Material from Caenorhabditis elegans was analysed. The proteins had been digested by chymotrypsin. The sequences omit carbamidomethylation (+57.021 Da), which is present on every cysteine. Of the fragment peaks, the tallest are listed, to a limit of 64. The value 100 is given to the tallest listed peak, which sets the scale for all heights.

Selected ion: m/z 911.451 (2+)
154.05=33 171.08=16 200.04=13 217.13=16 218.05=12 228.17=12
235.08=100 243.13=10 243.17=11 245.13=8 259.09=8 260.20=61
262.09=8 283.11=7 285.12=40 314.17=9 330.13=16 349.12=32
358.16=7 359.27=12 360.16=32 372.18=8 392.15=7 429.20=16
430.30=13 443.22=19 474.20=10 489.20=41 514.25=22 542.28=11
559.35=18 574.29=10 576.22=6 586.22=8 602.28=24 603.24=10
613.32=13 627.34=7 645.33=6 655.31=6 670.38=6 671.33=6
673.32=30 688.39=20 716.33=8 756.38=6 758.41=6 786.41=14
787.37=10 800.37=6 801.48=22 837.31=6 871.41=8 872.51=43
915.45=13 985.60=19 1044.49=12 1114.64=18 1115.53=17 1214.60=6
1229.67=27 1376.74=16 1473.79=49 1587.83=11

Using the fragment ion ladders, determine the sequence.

Precursor at m/z 911.451 and 2+, hence neutral mass 1820.887 Da.

y ions: C-terminus first, starting mass water plus a proton (19.018):
y2 260.20: +241.18 = a gap (could be K + L/I, in either order)
y3 359.27: +99.07 = V
y4 430.30: +71.03 = A
y5 559.35: +129.05 = E
y6 688.39: +129.04 = E
y7 801.48: +113.09 = L/I
y8 872.51: +71.03 = A
y9 985.60: +113.09 = L/I
y10 1114.64: +129.04 = E
y11 1229.67: +115.03 = D
y12 1376.74: +147.07 = F
y13 1473.79: +97.05 = P
y14 1587.83: +114.04 = N
Whole peptide (MH+) minus the last y ion: 234.06 = a gap (could be M(+15.99) + S, in either order)

For the b series, read from the N-terminus and start from a proton (1.007):
b2 235.08: +234.07 = a gap (could be M(+15.99) + S, in either order)
b3 349.12: +114.04 = N
b? 837.31: +488.19 = a gap, not read here

From these steps alone: <234.07>NPFDELALEEAV<241.18>. Any L could be I.

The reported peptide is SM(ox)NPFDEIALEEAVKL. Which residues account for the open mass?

SM(ox) weighs 234.067, for the gap of 234.07.
KL weighs 241.179, for the gap of 241.18.
Its calculated mass is 1820.887 Da, and the precursor gives 1820.887.

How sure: 99%
Fragment annotation:
235.08,b2
260.20,y2
1473.79,y13
872.51,y8
489.20,internal PFDE
285.12,b3-CH4SO
360.16,internal PFD
349.12,b3
673.32,internal PFDEIA
1229.67,y11
602.28,internal PFDEI
801.48,y7
688.39,y6
443.22,internal ALEE
985.60,y9
1114.64,y10
559.35,y5
171.08,b2-CH4SO
217.13,internal PF-CO
330.13,internal EEA
1376.74,y12
429.20,internal DEIA
430.30,y4
228.17,internal VK
359.27,y3
1587.83,y14
243.17,y2-NH3
243.13,internal EI
474.20,internal NPFD
314.17,internal EIA
262.09,internal M(ox)N
259.09,internal EE
372.18,internal LEE
245.13,internal PF
358.16,internal DEI
392.15,internal FDE
837.31,b7
670.38,y6-H2O
576.22,b5-NH3